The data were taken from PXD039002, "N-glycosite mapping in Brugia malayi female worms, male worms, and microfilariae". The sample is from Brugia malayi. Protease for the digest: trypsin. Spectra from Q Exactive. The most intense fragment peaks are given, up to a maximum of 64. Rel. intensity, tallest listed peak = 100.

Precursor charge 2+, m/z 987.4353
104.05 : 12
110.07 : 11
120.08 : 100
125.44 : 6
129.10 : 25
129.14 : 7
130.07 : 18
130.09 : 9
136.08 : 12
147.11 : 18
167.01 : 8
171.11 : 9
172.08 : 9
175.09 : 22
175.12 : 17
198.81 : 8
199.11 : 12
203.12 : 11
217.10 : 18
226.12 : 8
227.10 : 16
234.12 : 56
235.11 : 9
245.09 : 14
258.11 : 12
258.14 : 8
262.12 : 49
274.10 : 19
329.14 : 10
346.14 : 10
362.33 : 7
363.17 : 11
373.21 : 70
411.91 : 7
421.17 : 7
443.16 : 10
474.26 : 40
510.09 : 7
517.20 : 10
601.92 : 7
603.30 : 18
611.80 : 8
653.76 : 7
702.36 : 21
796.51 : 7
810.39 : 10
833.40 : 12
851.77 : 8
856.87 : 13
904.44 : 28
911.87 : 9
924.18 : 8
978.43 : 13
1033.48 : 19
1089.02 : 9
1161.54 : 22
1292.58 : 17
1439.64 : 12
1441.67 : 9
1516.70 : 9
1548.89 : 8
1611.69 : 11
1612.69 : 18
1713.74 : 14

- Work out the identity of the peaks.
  {"y1": 147.11, "y3": 373.21, "y4": 474.26, "y5": 603.30, "y6": 702.36, "y7": 833.40, "y8": 904.44, "y9": 1033.48, "y10": 1161.54, "y11": 1292.58, "y12": 1439.64, "y14": 1611.69, "y15^2": 856.87, "b2": 262.12, "b3": 363.17, "y1-H2O": 129.10, "y1-NH3": 130.09, "y2-H2O": 258.14, "b2-NH3": 245.09, "b3-NH3": 346.14, "b5-H2O": 517.20, "a2": 234.12, "parent-H2O^2": 978.43, "int TP-CO": 171.11, "int TP": 199.11, "int PE": 227.10, "int QE": 258.11, "int TGD": 274.10, "int QEA": 329.14, "int FTGD": 421.17, "immonium M": 104.05, "immonium F": 120.08, "y14 iso1": 1612.69}

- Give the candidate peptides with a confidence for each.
    NFTGDFMQEAMVETPEK (confidence 99%)

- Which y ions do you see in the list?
  y1, y3, y4, y5, y6, y7, y8, y9, y10, y11, y12, y14 and y15.

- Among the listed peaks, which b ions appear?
  b2 and b3.